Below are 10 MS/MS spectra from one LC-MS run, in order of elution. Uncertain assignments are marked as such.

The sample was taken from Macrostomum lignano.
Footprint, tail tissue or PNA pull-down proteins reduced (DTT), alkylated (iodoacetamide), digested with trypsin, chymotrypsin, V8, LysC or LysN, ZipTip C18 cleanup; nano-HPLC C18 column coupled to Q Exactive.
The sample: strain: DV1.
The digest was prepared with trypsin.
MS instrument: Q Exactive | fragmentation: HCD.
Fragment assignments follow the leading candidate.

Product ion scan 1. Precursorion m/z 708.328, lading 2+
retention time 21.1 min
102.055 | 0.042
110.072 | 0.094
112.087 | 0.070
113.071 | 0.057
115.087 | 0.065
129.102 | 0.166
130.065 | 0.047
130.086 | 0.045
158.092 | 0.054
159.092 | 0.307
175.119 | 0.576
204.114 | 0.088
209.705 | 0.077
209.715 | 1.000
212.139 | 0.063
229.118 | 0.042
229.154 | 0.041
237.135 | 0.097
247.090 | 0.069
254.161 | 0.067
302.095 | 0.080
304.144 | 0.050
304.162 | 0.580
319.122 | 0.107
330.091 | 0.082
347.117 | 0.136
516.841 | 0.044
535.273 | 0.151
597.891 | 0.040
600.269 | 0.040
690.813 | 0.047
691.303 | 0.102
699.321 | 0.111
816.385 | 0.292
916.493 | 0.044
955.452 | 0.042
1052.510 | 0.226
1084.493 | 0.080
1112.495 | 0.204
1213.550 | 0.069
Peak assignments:
- 102.055: immonium E
- 112.087: immonium R-17
- 158.092: y1-17
- 159.092: immonium W
- 175.119: y1
- 254.161: int. PR
- 304.162: y2
- 319.122: a2
- 347.117: b2
- 535.273: y9^2
- 600.269: b4
- 699.321: prec-18^2
- 816.385: y7
- 955.452: y8-17
- 1052.510: y9-17
- 1084.493: a9
- 1112.495: b9
Candidates, best first:
1. WC[Carbamidomethyl]PRPQSAEER (prob. 0.90)
Formula: C59H90N20O19S
Cleavages seen: 4 of 10
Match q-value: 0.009

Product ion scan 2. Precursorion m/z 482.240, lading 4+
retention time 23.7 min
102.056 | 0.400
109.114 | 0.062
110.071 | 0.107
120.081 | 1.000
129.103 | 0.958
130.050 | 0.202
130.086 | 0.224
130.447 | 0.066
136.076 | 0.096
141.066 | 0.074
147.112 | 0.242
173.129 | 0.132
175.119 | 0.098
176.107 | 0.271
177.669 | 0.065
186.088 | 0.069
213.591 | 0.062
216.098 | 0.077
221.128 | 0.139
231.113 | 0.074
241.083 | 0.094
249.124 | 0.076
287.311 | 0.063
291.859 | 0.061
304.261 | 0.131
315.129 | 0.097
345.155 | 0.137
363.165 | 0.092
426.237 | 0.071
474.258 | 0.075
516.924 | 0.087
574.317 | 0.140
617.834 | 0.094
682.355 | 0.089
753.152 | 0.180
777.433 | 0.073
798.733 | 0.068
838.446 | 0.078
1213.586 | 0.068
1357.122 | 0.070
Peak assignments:
- 102.056: immonium E
- 120.081: immonium F
- 129.103: y1-18
- 130.086: y1-17
- 147.112: y1
- 221.128: a2
- 231.113: b2-18
- 249.124: b2
- 315.129: int. NAE
- 345.155: b3-18
- 363.165: b3
- 474.258: y7^2
- 574.317: y9^2
- 617.834: y10^2
- 682.355: y11^2
Candidates, best first:
1. FTNAEESSIC[Carbamidomethyl]RDQLKK (prob. 0.90)
Formula: C80H132N24O29S
Cleavages seen: 7 of 15
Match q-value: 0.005

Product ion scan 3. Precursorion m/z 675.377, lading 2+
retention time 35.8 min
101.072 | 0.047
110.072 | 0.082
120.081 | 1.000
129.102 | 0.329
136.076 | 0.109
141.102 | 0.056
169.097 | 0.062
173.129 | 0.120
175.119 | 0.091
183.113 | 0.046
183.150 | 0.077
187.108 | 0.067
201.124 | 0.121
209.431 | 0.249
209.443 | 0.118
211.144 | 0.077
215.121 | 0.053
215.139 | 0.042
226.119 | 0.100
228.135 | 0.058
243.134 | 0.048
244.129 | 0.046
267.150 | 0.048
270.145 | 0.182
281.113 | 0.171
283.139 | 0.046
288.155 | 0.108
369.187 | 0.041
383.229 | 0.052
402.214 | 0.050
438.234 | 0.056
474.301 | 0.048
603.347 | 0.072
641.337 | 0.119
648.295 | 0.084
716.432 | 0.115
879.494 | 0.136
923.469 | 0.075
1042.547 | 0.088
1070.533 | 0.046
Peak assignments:
- 136.076: immonium Y
- 175.119: y1
- 228.135: b2
- 474.301: y4
- 603.347: y5
- 716.432: y6
- 879.494: y7
Candidates, best first:
1. INDKYLELVSR (prob. 0.90)
Formula: C60H100N16O19
Cleavages seen: 6 of 10
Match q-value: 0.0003

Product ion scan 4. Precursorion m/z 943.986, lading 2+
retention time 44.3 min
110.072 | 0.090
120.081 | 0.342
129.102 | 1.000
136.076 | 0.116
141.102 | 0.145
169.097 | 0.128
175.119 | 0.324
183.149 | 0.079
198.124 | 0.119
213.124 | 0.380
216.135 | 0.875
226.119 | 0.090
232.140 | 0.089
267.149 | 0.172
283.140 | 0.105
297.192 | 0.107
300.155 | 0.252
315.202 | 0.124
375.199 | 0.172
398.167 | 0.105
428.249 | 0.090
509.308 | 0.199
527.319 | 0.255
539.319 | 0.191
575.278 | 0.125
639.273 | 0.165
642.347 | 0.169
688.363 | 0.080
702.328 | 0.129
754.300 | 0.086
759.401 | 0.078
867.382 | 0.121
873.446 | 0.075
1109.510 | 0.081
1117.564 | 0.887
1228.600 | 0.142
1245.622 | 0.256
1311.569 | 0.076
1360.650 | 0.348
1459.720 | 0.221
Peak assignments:
- 120.081: immonium F
- 175.119: y1
- 198.124: int. QP-28
- 213.124: b2
- 216.135: int. SK
- 226.119: int. QP
- 297.192: int. VSK-18
- 300.155: b3
- 315.202: int. VSK
- 375.199: y3
- 428.249: b4
- 509.308: b5-18
- 527.319: b5
- 575.278: y5
- 642.347: b6
- 688.363: y6
- 759.401: y7
- 873.446: y8
- 1117.564: y10
- 1228.600: y11-17
- 1245.622: y11
- 1360.650: y12
- 1459.720: y13
Candidates, best first:
1. [Acetyl]-AVSKVDQPFNALAEAER (prob. 0.99)
Formula: C82H131N23O28
Cleavages seen: 12 of 16
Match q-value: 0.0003

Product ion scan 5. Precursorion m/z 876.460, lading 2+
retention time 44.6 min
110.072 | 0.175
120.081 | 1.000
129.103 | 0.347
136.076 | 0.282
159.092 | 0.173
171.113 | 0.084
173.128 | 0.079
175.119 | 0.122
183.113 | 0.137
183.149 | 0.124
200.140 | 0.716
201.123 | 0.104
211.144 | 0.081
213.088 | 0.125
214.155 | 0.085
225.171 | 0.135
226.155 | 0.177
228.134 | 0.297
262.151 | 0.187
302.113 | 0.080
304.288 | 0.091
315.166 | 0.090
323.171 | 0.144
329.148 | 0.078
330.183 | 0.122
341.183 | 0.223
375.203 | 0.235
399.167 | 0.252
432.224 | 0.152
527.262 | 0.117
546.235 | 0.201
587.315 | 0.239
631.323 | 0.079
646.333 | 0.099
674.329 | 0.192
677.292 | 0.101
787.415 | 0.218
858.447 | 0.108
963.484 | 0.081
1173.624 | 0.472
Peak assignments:
- 120.081: immonium F
- 175.119: y1
- 183.149: int. PL-28
- 200.140: a2
- 211.144: int. PL
- 228.134: b2
- 262.151: y2
- 375.203: b3
- 432.224: b4
- 587.315: y11^2
- 963.484: y9
- 1173.624: y11
Candidates, best first:
1. NLFGFPLNTAGTKESR (prob. 0.90)
Formula: C78H122N22O24
Cleavages seen: 7 of 15
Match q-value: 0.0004

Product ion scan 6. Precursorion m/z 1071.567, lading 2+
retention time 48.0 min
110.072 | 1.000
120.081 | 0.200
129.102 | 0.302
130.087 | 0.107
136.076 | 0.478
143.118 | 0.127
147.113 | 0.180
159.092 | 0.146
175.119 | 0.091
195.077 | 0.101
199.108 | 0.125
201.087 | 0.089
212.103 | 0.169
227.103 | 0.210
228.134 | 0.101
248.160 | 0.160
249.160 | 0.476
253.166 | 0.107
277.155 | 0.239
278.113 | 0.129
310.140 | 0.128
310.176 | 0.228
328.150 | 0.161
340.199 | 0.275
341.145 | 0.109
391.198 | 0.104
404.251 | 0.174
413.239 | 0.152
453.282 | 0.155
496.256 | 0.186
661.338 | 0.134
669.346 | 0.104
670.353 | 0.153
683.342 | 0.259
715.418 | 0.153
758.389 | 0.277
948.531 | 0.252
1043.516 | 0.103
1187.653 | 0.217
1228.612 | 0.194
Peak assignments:
- 120.081: immonium F
- 129.102: y1-18
- 130.087: y1-17
- 147.113: y1
- 201.087: b2
- 715.418: y6
- 1187.653: y10
Candidates, best first:
1. AEGNASAILQPFLDNQIGRK (prob. 0.60)

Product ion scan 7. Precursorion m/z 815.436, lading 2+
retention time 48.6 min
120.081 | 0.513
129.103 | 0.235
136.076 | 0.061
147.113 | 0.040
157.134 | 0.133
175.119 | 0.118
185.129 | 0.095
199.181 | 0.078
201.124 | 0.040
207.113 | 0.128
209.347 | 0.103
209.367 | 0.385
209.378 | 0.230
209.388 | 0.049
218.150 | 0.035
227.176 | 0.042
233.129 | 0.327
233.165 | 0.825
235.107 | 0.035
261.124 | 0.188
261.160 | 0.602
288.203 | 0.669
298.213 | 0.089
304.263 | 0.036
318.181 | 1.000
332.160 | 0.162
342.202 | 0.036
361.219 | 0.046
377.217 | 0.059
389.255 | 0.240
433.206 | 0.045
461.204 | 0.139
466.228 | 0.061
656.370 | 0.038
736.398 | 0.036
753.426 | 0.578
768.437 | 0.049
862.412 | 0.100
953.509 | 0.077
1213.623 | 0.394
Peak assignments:
- 120.081: immonium F
- 136.076: immonium Y
- 175.119: y1
- 207.113: int. YA-28
- 233.129: int. PY-28
- 233.165: a2
- 235.107: int. YA
- 261.124: int. PY
- 261.160: b2
- 288.203: y2
- 318.181: b3
- 332.160: int. PYA
- 377.217: y7^2
- 461.204: int. PYAE
- 466.228: int. PPVGD
- 656.370: y6
- 736.398: y7-17
- 753.426: y7
- 953.509: y9
- 1213.623: y11
Candidates, best first:
1. FLGVPYAEPPVGDLR (prob. 0.99)
Formula: C77H116N18O21
Cleavages seen: 8 of 14
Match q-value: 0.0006

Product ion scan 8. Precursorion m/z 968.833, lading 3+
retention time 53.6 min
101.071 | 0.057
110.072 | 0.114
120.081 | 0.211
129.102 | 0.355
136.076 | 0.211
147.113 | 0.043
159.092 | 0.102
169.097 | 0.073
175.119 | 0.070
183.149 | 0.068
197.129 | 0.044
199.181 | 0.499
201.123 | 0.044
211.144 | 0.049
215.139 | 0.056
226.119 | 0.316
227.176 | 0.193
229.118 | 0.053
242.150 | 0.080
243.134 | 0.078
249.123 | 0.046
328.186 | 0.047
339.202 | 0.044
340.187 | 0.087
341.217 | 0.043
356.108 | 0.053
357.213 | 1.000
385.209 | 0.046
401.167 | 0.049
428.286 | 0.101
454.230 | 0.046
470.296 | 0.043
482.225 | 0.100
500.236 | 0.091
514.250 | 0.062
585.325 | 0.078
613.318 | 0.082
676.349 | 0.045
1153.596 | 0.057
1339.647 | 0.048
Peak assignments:
- 101.071: immonium Q
- 129.102: y1-18
- 147.113: y1
- 199.181: a2
- 227.176: b2
- 676.349: y6
- 1339.647: y23^2
Candidates, best first:
1. LIEEDLEQTETRLTEATQKLEEASK (prob. 0.60)

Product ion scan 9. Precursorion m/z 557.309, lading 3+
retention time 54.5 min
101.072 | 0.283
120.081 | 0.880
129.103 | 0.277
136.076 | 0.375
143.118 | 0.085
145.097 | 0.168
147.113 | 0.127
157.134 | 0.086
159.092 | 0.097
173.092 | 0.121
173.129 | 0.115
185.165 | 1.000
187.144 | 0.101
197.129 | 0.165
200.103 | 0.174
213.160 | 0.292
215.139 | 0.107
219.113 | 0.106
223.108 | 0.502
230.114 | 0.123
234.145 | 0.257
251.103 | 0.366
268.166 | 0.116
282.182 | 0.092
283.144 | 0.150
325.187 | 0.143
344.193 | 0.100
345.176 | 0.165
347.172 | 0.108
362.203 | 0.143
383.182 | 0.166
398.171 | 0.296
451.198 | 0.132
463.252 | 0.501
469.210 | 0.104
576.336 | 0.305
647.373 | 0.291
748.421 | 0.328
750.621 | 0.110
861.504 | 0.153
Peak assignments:
- 101.072: immonium Q
- 120.081: immonium F
- 129.103: y1-18
- 136.076: immonium Y
- 147.113: y1
- 173.092: y3-17^2
- 185.165: a2
- 187.144: int. LT-28
- 197.129: int. LT-18
- 200.103: int. AQ
- 213.160: b2
- 215.139: int. LT
- 219.113: int. FA
- 223.108: int. SY-28
- 230.114: int. TQ
- 234.145: y2
- 251.103: int. SY
- 282.182: b3-18
- 344.193: y3-18
- 345.176: y3-17
- 347.172: int. FAQ
- 362.203: y3
- 398.171: int. SYF
- 463.252: b4
- 469.210: int. SYFA
- 576.336: y5
- 647.373: y6
- 748.421: y7
- 861.504: y8
Candidates, best first:
1. VISYFAQLTALTQSK (prob. 0.99)
Formula: C77H124N18O23
Cleavages seen: 9 of 14
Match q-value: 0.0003

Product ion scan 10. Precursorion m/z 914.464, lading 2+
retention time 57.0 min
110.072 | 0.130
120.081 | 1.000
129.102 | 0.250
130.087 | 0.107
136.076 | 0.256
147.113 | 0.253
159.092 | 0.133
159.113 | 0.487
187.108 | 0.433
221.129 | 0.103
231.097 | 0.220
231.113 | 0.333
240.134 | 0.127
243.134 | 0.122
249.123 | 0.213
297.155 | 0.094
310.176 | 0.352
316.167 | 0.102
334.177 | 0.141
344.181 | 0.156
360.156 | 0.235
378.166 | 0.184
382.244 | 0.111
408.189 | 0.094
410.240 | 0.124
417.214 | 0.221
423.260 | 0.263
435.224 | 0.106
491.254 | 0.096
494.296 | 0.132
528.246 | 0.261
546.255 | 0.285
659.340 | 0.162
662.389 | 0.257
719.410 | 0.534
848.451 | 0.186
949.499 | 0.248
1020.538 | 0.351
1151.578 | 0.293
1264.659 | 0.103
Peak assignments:
- 120.081: immonium F
- 129.102: y1-18
- 130.087: y1-17
- 136.076: immonium Y
- 147.113: y1
- 159.113: a2
- 187.108: b2
- 221.129: int. FT-28
- 231.097: int. TE
- 231.113: int. FT-18
- 240.134: int. PAA
- 243.134: int. EL
- 249.123: int. FT
- 297.155: int. GPAA
- 310.176: y2
- 316.167: b3-18
- 334.177: b3
- 344.181: int. TEL
- 360.156: int. FTE-18
- 378.166: int. FTE
- 417.214: b4-18
- 423.260: y3
- 435.224: b4
- 491.254: int. FTEL
- 494.296: y4
- 546.255: b5-18
- 659.340: b6-18
- 662.389: y6
- 719.410: y7
- 848.451: y8
- 949.499: y9
- 1020.538: y10
- 1151.578: y11
- 1264.659: y12
Candidates, best first:
1. SVFTELMATEGPAALYK (prob. 0.99)
Formula: C83H130N18O26S
Cleavages seen: 14 of 16
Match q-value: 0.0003